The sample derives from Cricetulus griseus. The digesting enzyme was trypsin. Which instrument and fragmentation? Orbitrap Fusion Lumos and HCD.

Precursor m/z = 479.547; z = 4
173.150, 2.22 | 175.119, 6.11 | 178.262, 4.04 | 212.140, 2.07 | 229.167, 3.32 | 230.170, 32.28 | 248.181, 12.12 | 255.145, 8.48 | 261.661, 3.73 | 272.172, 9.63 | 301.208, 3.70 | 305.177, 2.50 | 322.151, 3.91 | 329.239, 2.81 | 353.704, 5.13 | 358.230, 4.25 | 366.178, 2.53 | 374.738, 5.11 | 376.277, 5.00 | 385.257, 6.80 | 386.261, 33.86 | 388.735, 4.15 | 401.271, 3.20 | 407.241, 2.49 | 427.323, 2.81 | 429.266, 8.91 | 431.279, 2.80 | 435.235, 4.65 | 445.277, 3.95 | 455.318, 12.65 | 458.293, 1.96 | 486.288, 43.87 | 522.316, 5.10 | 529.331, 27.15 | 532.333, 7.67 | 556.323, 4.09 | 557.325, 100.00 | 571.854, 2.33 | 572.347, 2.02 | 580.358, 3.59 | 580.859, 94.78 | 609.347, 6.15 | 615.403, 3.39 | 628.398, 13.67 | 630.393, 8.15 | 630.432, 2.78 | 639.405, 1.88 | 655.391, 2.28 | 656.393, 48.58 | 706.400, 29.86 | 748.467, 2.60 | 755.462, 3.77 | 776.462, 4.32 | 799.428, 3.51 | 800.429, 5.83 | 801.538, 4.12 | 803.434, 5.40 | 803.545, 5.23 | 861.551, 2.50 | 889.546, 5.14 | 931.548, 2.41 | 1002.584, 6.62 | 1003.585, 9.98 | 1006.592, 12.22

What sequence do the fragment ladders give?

The 4+ precursor ion, m/z 479.547, has neutral mass 1914.159 Da.

For the y series, read from the C-terminus and start from water plus a proton (19.018):
y1 175.119: +156.101 = R
y2 272.172: +97.053 = P
y3 385.257: +113.085 = L/I
y4 522.316: +137.059 = H
y5 609.347: +87.031 = S
y6 706.400: +97.053 = P
From the final y ion to the whole peptide (MH+): 1208.77 = an unresolved gap

The b series goes from the N-terminus, and its starting value is a proton (1.007):
b1 301.208: +300.201 = A with the terminal +229.16
b2 358.230: +57.022 = G
b3 429.266: +71.036 = A
b4 486.288: +57.022 = G
b5 557.325: +71.037 = A
b6 656.393: +99.068 = V
b7 755.462: +99.069 = V

Joining the ladders at b 755.462 and y 706.400: 454.31 = possibly K(+229.16) + P (order not shown)

These steps get as far as (+229.16)-AGAGAVV[454.31]PSHLPR, leaving the gaps open. I and L are not distinguished.

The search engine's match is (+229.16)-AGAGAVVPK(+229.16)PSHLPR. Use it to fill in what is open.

PK(+229.16) accounts for the 454.31 gap (calc. 454.311).
Whole peptide: calculated 1914.157 Da, measured 1914.159.

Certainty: confident, 99%
Labelled peaks:
175.119	y1
230.170	intact tag
255.145	y2-NH3
261.661	y4++
272.172	y2
301.208	b1
305.177	y5++
322.151	internal PSH
353.704	y6++
358.230	b2
385.257	y3
401.271	a3
427.323	internal PK(+229.16)-CO
429.266	b3
435.235	internal PSHL
455.318	internal PK(+229.16)
458.293	a4
486.288	b4
522.316	y4
529.331	a5
532.333	y7++
557.325	b5
571.854	y8-H2O++
572.347	y8-NH3++
580.859	y8++
609.347	y5
628.398	a6
630.393	y9++
639.405	internal PK(+229.16)PS
656.393	b6
706.400	y6
755.462	b7
776.462	internal PK(+229.16)PSH
889.546	internal PK(+229.16)PSHL